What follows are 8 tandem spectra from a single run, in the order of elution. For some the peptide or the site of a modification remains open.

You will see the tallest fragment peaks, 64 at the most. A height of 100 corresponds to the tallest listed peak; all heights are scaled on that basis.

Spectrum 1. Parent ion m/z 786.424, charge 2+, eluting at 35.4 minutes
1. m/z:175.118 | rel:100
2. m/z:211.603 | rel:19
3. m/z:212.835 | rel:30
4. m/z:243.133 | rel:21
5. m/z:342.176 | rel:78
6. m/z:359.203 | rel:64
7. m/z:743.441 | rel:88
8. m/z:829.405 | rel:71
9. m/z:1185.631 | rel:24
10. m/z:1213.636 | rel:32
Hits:
* LESERVDITAVPSR: 0.90
PTMs: none
Elemental formula: C66H114N20O24
Matched intensity: 86%
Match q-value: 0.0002
Labelled peaks: {"y1": 175.12, "y3": 359.20, "y7": 743.44, "b2": 243.13, "b7": 829.41, "b11": 1213.64, "y3-NH3": 342.18}

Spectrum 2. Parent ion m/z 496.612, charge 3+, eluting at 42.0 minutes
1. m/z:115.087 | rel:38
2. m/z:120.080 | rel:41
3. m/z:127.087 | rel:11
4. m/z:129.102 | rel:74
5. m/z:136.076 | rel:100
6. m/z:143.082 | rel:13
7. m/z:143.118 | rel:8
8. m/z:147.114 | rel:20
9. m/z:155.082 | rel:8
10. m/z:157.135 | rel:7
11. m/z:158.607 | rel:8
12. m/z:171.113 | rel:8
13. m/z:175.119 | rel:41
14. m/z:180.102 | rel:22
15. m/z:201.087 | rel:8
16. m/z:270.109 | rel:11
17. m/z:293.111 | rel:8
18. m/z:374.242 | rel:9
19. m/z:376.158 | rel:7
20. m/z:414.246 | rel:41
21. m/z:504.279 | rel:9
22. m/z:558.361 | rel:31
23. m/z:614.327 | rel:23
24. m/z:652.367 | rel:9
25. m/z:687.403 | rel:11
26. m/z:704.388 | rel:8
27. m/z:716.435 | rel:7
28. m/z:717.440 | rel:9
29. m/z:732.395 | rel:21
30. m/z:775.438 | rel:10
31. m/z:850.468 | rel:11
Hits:
* KIAIDYAVAEPAAR: 0.90
PTMs: none
Elemental formula: C67H110N18O20
Matched intensity: 34%
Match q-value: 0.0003
Labelled peaks: {"y1": 175.12, "y4": 414.25, "y6": 614.33, "b7": 775.44, "imm. Y": 136.08}

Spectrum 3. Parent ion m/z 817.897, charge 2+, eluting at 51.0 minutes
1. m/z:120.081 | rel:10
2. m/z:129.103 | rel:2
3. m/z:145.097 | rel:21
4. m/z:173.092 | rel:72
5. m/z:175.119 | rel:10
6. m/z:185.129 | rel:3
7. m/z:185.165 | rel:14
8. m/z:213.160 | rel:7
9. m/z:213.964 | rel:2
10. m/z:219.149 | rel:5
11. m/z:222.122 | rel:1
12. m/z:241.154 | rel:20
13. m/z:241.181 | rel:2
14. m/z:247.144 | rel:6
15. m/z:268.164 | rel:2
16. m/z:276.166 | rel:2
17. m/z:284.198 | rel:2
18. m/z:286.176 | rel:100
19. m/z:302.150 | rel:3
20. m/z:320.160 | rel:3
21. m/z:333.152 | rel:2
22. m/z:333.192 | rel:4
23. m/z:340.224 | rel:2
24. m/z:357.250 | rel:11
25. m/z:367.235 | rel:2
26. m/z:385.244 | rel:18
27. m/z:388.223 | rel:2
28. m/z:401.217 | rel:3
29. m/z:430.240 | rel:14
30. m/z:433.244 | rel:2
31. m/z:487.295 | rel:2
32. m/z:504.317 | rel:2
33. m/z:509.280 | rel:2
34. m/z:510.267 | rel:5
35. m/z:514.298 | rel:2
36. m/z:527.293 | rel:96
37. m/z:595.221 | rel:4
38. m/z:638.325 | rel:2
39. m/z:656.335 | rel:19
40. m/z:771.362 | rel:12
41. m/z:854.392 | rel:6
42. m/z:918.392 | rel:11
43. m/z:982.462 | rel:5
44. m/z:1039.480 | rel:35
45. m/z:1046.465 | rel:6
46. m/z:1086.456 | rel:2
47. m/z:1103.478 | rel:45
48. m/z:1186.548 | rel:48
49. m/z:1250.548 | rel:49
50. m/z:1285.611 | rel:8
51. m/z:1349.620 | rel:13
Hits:
* TALVFGQM[Oxidation]DEPPGTR: 0.99
PTMs: oxidation on M8
Elemental formula: C70H111N19O24S
Matched intensity: 92%
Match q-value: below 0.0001
Labelled peaks: {"y1": 175.12, "y2": 276.17, "y3": 333.19, "y4": 430.24, "y5": 527.29, "y6": 656.34, "y7": 771.36, "y8": 918.39, "y9": 1046.47, "y10": 1103.48, "y11": 1250.55, "y12": 1349.62, "b2": 173.09, "b3": 286.18, "b4": 385.24, "y5-H2O": 509.28, "y5-NH3": 510.27, "y6-H2O": 638.33, "y9-CH4SO": 982.46, "y10-CH4SO": 1039.48, "y10-NH3": 1086.46, "y11-CH4SO": 1186.55, "y12-CH4SO": 1285.61, "b3-H2O": 268.16, "b4-H2O": 367.24, "b5-H2O": 514.30, "a2": 145.10, "a4": 357.25, "internal AL": 185.13, "internal LV-CO": 185.17, "internal LV": 213.16, "internal VF-CO": 219.15, "internal VF": 247.14, "internal ALV": 284.20, "imm. F": 120.08}

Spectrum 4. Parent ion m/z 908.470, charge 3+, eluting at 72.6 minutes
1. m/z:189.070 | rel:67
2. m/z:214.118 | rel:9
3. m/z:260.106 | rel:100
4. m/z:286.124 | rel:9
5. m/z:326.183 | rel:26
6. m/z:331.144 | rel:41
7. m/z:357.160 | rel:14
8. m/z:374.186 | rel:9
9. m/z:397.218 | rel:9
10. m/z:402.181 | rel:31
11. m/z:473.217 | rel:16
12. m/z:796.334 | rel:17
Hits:
* GMAAAAADHVAALDRPVSALYASPLER: 0.60
* something else: 0.40
Labelled peaks: {"b2": 189.07, "b3": 260.11, "b4": 331.14, "b5": 402.18, "b6": 473.22, "b9": 796.33, "a5": 374.19, "internal AAA": 214.12}

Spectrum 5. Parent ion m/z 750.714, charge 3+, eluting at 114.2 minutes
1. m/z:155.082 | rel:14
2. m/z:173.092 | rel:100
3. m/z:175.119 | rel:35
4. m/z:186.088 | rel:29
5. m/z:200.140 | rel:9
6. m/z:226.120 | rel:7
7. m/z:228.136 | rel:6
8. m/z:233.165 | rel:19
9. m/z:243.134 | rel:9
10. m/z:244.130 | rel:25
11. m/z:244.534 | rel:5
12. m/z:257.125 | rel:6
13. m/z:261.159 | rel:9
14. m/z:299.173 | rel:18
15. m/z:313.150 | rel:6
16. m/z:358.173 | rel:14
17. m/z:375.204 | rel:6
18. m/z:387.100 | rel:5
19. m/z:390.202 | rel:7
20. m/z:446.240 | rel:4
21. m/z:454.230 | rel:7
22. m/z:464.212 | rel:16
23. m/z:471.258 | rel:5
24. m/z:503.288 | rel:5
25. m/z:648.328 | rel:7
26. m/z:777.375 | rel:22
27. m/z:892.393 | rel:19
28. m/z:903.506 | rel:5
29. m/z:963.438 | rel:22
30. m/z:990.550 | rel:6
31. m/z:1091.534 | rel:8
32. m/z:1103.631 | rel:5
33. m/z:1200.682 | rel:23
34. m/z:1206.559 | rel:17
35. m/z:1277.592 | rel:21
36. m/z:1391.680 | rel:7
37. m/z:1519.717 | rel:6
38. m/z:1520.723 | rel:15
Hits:
* TAANLFIELADKADEALSSDR: 0.99
PTMs: none
Elemental formula: C96H156N26O36
Matched intensity: 86%
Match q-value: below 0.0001
Labelled peaks: {"y1": 175.12, "y4": 464.21, "y6": 648.33, "y7": 777.38, "y8": 892.39, "y9": 963.44, "y10": 1091.53, "y11": 1206.56, "y12": 1277.59, "y14": 1519.72, "b2": 173.09, "b3": 244.13, "b4": 358.17, "b5": 471.26, "b2-H2O": 155.08, "b3-H2O": 226.12, "b5-NH3": 454.23, "internal AN": 186.09, "internal KA": 200.14, "internal NL": 228.14, "internal LF-CO": 233.17, "internal IE": 243.13, "internal AAN": 257.13, "internal LF": 261.16, "internal ANL": 299.17, "internal NLF": 375.20, "internal FIE": 390.20, "internal ANLF": 446.24, "internal LFIE": 503.29}

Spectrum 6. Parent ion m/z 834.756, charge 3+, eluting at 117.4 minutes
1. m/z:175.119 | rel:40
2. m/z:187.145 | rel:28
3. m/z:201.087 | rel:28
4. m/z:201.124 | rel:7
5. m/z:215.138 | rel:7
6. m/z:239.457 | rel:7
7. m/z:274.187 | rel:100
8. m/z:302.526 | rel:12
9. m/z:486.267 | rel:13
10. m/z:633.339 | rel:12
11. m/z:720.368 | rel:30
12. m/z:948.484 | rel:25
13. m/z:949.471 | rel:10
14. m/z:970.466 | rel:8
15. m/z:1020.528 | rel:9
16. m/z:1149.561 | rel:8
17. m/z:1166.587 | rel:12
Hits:
* TLFEDHGGLLTVAEALDSFPDVR: 0.90
PTMs: none
Elemental formula: C112H172N28O37
Matched intensity: 87%
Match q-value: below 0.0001
Labelled peaks: {"y1": 175.12, "y2": 274.19, "y4": 486.27, "y5": 633.34, "y6": 720.37, "y8": 948.48, "b2": 215.14, "b9": 970.47, "b11-H2O": 1166.59, "a2": 187.15, "internal AE": 201.09, "internal TV": 201.12}

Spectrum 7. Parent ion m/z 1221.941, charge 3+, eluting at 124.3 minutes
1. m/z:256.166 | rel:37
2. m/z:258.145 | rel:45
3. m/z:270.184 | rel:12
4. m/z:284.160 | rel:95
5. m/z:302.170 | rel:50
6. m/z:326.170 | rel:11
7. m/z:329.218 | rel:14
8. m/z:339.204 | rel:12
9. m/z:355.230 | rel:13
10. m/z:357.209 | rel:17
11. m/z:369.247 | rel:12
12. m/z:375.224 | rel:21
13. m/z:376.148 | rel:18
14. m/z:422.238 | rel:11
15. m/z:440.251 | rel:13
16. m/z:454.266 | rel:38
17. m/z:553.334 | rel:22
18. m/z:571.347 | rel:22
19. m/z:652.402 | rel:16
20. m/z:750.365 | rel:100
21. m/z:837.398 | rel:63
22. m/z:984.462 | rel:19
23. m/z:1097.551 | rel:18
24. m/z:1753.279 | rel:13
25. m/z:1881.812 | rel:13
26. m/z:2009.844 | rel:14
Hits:
* TLSLGVVVPDITFELAKNDEDM[Oxidation]YLFSPYDVEK: 0.60
* something else: 0.40
Labelled peaks: {"y3": 375.22, "y6": 750.37, "y7": 837.40, "y8": 984.46, "y9": 1097.55, "b3": 302.17, "b6": 571.35, "y2-H2O": 258.15, "y3-H2O": 357.21, "b3-H2O": 284.16, "b5-H2O": 454.27, "b6-H2O": 553.33, "b7-H2O": 652.40, "internal GVV": 256.17, "internal PDI": 326.17, "internal LGVV": 369.25, "internal PYD": 376.15}

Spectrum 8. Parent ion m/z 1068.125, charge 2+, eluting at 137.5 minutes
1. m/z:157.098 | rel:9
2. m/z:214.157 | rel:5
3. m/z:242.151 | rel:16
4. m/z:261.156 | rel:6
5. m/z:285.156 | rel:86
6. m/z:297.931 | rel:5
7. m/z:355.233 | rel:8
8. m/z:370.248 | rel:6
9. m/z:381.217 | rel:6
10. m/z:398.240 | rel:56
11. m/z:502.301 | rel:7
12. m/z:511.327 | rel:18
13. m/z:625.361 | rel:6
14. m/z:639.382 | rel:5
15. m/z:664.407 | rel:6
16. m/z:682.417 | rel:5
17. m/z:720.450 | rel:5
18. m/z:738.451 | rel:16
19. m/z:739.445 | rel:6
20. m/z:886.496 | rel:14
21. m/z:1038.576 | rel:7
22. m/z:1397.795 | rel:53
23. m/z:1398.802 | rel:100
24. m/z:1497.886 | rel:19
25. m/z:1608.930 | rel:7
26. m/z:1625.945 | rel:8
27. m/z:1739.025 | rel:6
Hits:
* GVQLIQVPTTVLGLVDAAVGGK: 0.90
PTMs: none
Elemental formula: C96H167N25O29
Matched intensity: 64%
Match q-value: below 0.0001
Source protein: 3-dehydroquinate synthase (aroB, A0AAJ5VEB3)
Labelled peaks: {"y3": 261.16, "y6": 502.30, "y10": 886.50, "y15": 1397.80, "b2": 157.10, "b3": 285.16, "b4": 398.24, "b5": 511.33, "b6": 639.38, "b7": 738.45, "b4-NH3": 381.22, "a4": 370.25, "internal QL-CO": 214.16, "internal QL": 242.15, "internal QLI": 355.23}

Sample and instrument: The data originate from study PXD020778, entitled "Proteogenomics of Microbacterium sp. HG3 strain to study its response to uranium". The sample was taken from Microbacterium sp. Sample details: strain: HG3. Enzyme used for proteolysis: trypsin. MS/MS acquired on Q Exactive HF.